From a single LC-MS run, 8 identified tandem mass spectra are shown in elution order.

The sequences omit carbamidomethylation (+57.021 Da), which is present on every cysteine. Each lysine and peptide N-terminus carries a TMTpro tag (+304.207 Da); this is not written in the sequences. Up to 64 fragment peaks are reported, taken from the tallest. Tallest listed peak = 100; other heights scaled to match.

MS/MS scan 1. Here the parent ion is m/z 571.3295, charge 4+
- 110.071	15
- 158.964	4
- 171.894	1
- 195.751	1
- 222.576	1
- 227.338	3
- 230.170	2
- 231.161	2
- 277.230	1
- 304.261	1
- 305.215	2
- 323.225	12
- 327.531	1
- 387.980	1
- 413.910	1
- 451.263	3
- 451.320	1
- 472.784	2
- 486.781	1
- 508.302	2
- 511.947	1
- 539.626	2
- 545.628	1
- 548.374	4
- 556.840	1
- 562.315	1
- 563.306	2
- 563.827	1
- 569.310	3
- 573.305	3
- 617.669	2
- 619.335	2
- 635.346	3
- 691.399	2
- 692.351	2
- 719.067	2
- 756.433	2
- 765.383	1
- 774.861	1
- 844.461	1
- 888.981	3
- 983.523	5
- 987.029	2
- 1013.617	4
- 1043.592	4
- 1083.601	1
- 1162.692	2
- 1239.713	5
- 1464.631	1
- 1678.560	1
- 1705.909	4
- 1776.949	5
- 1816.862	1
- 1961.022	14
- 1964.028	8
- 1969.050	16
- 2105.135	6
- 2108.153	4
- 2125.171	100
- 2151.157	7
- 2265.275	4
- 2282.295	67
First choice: RQPSQAAPEATHRPK
Conf.: 0.90
Error: -0.5 ppm
Bonds covered: 7 of 14
Source protein: Zinc finger protein 48 (Znf48, D3ZY01)
Species: Rattus norvegicus
What each peak is: 110.07 -> immonium H | 231.16 -> b1++ | 305.22 -> tag ion | 413.91 -> y8+++ | 451.26 -> b5++ | 451.32 -> y1 | 486.78 -> b6++ | 548.37 -> y2 | 562.32 -> b8-NH3++ | 635.35 -> b9++ | 691.40 -> y10++ | 756.43 -> b4-NH3 | 1013.62 -> y6 | 1043.59 -> b7 | 1239.71 -> y8 | 2282.30 -> prec

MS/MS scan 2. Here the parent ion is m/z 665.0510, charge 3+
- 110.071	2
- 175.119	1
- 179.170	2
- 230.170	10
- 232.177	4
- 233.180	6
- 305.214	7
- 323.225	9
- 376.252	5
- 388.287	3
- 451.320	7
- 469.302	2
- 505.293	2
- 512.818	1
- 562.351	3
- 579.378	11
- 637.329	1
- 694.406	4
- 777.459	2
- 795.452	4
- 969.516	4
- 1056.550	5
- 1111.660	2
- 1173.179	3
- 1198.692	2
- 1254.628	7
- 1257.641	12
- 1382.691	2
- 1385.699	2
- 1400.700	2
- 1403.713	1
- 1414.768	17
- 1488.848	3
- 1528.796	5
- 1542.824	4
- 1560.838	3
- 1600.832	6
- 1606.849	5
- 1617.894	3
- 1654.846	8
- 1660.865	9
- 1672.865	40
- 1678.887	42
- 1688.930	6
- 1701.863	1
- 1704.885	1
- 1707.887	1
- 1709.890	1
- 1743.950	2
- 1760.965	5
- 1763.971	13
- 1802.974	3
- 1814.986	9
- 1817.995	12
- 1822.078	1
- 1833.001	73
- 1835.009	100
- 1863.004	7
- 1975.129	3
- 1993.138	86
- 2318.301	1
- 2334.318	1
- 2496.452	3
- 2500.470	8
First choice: AEKSSSTDQK
Conf.: 0.90
Error: +0.1 ppm
Bonds covered: 9 of 9
Source protein: Neurofilament heavy polypeptide (Nefh, P16884)
Species: Rattus norvegicus
What each peak is: 305.21 -> tag ion | 376.25 -> b1 | 451.32 -> y1 | 469.30 -> b3++ | 505.29 -> b2 | 512.82 -> b4++ | 562.35 -> y2-NH3 | 579.38 -> y2 | 694.41 -> y3 | 795.45 -> y4 | 969.52 -> y6 | 1056.55 -> y7 | 1111.66 -> b5 | 1198.69 -> b6 | 1414.77 -> b8 | 1488.85 -> y8 | 1542.82 -> b9 | 1617.89 -> y9 | 1993.14 -> prec

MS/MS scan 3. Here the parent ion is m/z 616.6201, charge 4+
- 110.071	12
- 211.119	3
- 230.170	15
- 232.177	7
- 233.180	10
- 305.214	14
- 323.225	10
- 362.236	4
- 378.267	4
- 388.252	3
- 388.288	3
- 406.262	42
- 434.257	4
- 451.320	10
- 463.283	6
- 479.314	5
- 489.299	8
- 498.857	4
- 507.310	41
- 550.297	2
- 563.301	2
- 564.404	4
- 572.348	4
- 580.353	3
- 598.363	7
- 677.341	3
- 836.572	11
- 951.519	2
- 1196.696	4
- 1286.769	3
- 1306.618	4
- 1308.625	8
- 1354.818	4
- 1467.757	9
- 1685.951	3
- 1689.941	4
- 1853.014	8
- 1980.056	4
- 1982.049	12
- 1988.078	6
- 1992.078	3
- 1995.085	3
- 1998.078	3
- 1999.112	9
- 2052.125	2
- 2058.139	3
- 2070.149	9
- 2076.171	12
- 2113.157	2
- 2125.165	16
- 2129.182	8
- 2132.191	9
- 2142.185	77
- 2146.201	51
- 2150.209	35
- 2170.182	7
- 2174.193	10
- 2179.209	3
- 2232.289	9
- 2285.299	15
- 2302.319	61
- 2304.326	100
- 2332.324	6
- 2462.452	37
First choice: EENKGGEDKLK
Conf.: 0.90
Error: +1.1 ppm
Bonds covered: 7 of 10
Source protein: 14-3-3 protein epsilon (Ywhae, P62260)
Species: Rattus norvegicus
What each peak is: 305.21 -> tag ion | 406.26 -> a1 | 434.26 -> b1 | 451.32 -> y1 | 498.86 -> y3++ | 563.30 -> b2 | 564.40 -> y2 | 677.34 -> b3 | 1354.82 -> y7 | 1467.76 -> b8

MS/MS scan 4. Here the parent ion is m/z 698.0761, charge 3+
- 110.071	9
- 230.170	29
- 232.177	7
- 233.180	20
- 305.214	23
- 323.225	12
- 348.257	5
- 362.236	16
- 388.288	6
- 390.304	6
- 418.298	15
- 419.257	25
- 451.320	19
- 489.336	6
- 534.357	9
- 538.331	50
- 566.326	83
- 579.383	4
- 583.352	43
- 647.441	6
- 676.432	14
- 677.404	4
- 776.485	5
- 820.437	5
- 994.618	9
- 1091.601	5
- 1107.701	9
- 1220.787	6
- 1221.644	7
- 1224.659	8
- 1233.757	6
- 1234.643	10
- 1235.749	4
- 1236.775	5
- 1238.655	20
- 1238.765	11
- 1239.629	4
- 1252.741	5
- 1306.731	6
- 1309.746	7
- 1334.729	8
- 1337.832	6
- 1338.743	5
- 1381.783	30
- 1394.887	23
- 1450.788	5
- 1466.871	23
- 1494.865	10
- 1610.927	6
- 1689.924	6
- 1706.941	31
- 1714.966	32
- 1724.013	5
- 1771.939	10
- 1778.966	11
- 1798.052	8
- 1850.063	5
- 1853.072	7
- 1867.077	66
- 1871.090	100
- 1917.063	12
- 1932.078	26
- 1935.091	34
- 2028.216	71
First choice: LASDEKEIM(ox)K
Conf.: 0.90
Error: -0.1 ppm
Bonds covered: 7 of 9
Source protein: Tubulointerstitial nephritis antigen-like (Tinagl1, Q9EQT5)
Species: Rattus norvegicus
What each peak is: 305.21 -> tag ion | 390.30 -> a1 | 418.30 -> b1 | 451.32 -> y1 | 489.34 -> b2 | 534.36 -> y2-CH4SO | 647.44 -> y3-CH4SO | 776.49 -> y4-CH4SO | 820.44 -> b5 | 1252.74 -> b6 | 1337.83 -> y6-CH4SO | 1381.78 -> b7 | 1466.87 -> a8 | 1494.87 -> b8 | 1610.93 -> y9-CH4SO

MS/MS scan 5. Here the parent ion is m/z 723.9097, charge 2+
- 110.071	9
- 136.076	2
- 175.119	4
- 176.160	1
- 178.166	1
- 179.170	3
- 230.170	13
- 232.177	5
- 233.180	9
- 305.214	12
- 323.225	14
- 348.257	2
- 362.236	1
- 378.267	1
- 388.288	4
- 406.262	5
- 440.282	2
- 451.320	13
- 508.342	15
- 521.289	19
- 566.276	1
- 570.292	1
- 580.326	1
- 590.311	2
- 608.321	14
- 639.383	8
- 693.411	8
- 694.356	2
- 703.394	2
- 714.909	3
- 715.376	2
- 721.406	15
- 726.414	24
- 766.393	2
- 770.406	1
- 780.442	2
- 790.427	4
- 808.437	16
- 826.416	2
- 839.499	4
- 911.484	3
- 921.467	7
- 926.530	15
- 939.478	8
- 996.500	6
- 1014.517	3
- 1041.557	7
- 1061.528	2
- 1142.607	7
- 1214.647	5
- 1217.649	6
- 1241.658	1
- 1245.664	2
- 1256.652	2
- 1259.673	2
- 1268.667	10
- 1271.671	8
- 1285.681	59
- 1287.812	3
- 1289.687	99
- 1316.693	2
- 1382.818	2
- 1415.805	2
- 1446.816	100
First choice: TDSISMGK
Conf.: 0.99
Error: +0.2 ppm
Bonds covered: 7 of 7
What each peak is: 305.21 -> tag ion | 378.27 -> a1 | 406.26 -> b1 | 451.32 -> y1 | 508.34 -> y2 | 521.29 -> b2 | 580.33 -> a3 | 590.31 -> b3-H2O | 608.32 -> b3 | 639.38 -> y3 | 693.41 -> a4 | 703.39 -> b4-H2O | 714.91 -> prec-H2O++ | 721.41 -> b4 | 726.41 -> y4 | 780.44 -> a5 | 790.43 -> b5-H2O | 808.44 -> b5 | 839.50 -> y5 | 911.48 -> a6 | 921.47 -> b6-H2O | 926.53 -> y6 | 939.48 -> b6 | 996.50 -> b7 | 1041.56 -> y7 | 1446.82 -> prec

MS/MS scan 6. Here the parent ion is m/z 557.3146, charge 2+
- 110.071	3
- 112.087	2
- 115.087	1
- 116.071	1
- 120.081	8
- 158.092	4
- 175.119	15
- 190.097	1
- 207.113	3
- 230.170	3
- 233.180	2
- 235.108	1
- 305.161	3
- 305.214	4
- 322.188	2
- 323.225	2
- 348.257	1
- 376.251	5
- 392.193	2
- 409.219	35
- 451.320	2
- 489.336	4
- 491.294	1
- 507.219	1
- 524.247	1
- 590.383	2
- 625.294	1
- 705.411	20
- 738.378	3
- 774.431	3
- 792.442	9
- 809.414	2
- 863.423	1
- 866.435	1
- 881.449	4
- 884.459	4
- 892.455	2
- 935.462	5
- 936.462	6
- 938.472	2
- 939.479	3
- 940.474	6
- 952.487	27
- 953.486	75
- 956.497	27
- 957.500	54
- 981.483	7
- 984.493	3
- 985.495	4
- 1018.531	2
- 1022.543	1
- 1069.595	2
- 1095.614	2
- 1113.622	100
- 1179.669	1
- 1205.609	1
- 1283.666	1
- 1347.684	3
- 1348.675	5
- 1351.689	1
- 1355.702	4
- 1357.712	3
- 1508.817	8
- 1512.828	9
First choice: ALTDSFR
Conf.: 0.99
Error: -0.4 ppm
Bonds covered: 6 of 6
Source protein: Sorcin (Sri, A0ABK0LNI2)
Species: Rattus norvegicus
What each peak is: 112.09 -> immonium R-NH3 | 120.08 -> immonium F | 158.09 -> y1-NH3 | 175.12 -> y1 | 305.16 -> y2-NH3 | 305.21 -> tag ion | 322.19 -> y2 | 348.26 -> a1 | 376.25 -> b1 | 392.19 -> y3-NH3 | 409.22 -> y3 | 489.34 -> b2 | 507.22 -> y4-NH3 | 524.25 -> y4 | 590.38 -> b3 | 625.29 -> y5 | 705.41 -> b4 | 738.38 -> y6 | 774.43 -> b5-H2O | 792.44 -> b5 | 1113.62 -> prec

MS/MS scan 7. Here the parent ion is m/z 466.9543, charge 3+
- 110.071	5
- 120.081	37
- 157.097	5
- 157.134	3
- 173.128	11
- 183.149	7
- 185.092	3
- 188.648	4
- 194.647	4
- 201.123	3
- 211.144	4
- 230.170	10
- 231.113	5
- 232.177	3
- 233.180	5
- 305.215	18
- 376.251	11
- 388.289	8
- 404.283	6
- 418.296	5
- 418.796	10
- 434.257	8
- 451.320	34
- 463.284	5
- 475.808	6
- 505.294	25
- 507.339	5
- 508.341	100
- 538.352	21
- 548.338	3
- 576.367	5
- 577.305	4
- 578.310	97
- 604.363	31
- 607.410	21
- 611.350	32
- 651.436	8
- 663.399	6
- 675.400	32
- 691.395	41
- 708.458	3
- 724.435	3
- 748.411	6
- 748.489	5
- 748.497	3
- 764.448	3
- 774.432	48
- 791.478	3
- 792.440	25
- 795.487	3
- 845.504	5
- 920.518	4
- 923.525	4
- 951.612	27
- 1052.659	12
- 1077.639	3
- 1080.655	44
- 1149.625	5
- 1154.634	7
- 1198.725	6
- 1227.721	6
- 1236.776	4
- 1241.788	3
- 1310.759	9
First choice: ASDLTVGK
Conf.: 0.99
Error: +2.5 ppm
Bonds covered: 7 of 7
What each peak is: 157.10 -> int(VG) | 173.13 -> int(TV-CO) | 201.12 -> int(TV) | 305.22 -> tag ion | 376.25 -> b1 | 451.32 -> y1 | 463.28 -> b2 | 508.34 -> y2 | 578.31 -> b3 | 607.41 -> y3 | 663.40 -> a4 | 691.40 -> b4 | 708.46 -> y4 | 764.45 -> a5 | 774.43 -> b5-H2O | 792.44 -> b5

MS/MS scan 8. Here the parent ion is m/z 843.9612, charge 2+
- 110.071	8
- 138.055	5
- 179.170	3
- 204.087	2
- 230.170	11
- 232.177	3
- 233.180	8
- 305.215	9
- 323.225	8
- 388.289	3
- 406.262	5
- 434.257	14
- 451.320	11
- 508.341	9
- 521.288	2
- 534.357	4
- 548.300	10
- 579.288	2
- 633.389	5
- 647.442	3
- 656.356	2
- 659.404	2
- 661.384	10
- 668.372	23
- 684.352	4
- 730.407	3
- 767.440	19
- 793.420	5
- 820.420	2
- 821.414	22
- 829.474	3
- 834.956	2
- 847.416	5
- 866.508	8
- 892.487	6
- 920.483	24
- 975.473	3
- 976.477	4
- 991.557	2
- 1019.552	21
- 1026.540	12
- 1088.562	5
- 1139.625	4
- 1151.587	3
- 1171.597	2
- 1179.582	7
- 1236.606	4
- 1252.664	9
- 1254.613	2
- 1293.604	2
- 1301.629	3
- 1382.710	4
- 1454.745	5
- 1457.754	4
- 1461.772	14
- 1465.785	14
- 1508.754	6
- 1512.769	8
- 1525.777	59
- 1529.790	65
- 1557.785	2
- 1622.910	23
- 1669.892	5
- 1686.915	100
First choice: ENLCVVCGK
Conf.: 0.99
Error: -0.7 ppm
Bonds covered: 8 of 8
Source protein: Exonuclease 3'-5' domain-containing protein 2 (Exd2, B2GUW4)
Species: Rattus norvegicus
What each peak is: 305.22 -> tag ion | 406.26 -> a1 | 434.26 -> b1 | 451.32 -> y1 | 508.34 -> y2 | 548.30 -> b2 | 633.39 -> a3 | 661.38 -> b3 | 668.37 -> y3 | 767.44 -> y4 | 793.42 -> a4 | 821.41 -> b4 | 834.96 -> prec-H2O++ | 866.51 -> y5 | 892.49 -> a5 | 920.48 -> b5 | 991.56 -> a6 | 1019.55 -> b6 | 1026.54 -> y6 | 1139.63 -> y7 | 1151.59 -> a7 | 1179.58 -> b7 | 1236.61 -> b8 | 1686.92 -> prec

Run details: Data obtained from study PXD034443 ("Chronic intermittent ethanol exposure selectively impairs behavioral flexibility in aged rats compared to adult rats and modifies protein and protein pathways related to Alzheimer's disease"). Species sampled: Rattus norvegicus. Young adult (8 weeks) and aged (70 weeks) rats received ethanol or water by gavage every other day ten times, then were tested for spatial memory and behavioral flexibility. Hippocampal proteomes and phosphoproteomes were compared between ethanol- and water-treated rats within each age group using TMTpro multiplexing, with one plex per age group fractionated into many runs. Conditions of this sample: material: hippocampus; time: aged (70 weeks old at start); tmt mix: ethanol gavage and water gavage rats; fraction: 4. Proteins were proteolysed with trypsin. Data were collected on Q Exactive HF.